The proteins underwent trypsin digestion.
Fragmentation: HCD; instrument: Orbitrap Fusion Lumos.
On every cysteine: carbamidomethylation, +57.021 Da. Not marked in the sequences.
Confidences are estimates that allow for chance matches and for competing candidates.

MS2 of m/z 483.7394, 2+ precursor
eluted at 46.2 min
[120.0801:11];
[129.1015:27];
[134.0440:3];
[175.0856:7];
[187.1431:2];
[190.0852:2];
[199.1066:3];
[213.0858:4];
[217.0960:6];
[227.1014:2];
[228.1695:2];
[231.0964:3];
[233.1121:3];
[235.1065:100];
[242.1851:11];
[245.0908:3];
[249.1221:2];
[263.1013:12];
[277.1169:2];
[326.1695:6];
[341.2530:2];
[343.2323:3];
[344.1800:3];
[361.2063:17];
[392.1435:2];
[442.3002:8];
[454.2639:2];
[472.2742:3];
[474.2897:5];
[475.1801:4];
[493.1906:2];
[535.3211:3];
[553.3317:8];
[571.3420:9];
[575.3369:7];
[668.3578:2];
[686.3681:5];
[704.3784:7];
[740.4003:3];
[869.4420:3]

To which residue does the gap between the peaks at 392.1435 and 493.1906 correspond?
The gap comes to 101.0471. The residue that fits is threonine (T), residue mass 101.0477.

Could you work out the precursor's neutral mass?
965.464 Da = 2 × (m/z − 1.00728).

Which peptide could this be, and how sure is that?
DFETLKVD
Confidence in the match: 0.99

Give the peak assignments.
235.1065 = a2 | 361.2063 = y3 | 263.1013 = b2 | 242.1851 = int LK | 120.0801 = F immonium | 442.3002 = int TLKV | 575.3369 = y5 | 704.3784 = y6 | 474.2897 = y4 | 686.3681 = y6-H2O | 213.0858 = int ET-H2O | 475.1801 = b4-H2O | 343.2323 = int TLK | 472.2742 = int ETLK | 233.1121 = y2 | 245.0908 = b2-H2O | 134.0440 = y1 | 231.0964 = int ET | 344.1800 = y3-NH3 | 392.1435 = b3 | 249.1221 = int FE-CO | 277.1169 = int FE | 493.1906 = b4 | 341.2530 = int LKV | 228.1695 = int KV

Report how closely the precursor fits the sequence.
The expected m/z is 483.7426, making the error -6.5 ppm.